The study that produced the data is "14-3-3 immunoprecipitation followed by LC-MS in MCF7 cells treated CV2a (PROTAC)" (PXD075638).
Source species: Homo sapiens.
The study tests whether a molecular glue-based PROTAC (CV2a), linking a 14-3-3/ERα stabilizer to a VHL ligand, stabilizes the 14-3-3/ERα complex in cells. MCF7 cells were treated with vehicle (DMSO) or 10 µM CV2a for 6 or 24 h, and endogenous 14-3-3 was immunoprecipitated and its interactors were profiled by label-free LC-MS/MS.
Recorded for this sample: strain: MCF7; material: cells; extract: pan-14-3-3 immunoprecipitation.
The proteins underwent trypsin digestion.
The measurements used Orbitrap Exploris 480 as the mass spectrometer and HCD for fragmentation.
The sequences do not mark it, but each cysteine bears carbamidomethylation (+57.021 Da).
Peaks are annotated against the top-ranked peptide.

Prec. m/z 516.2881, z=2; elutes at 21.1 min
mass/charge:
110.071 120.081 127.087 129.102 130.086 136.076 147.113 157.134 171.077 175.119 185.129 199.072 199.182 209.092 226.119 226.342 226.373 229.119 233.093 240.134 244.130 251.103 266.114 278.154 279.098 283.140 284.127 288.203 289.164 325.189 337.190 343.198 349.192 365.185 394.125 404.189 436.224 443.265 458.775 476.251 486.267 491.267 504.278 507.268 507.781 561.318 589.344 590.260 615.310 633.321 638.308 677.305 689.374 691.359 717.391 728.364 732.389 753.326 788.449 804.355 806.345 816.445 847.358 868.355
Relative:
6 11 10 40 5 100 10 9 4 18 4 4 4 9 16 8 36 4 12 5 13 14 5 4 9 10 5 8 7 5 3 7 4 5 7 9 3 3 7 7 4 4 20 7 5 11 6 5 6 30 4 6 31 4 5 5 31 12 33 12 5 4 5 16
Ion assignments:
ion	m/z
y1 +R	175.119
y2 +L	288.203
y4 +CI	561.318
y5 +Q	689.374
y6 +V	788.449
y7 2+ +K	458.775
b2 +DK	244.130
b3 +V	343.198
b2-H2O	226.119
b3-H2O	325.189
Plausible peptides:
#1 DKVQCILR (confidence 99%)
Mods: only the fixed ones
Formula: C43H78N14O13S
Precursor mass error: +2.2 ppm
Intensity explained: 21%
Backbone bonds with an ion: 6 of 7
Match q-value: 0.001
Source protein: GTPase-activating protein and VPS9 domain-containing protein 1 (GAPVD1, Q14C86)
Residues: 1392-1399
Species: Homo sapiens
Measured neutral mass: 1030.562 Da
Order not fixed by the main ion series: C5-I6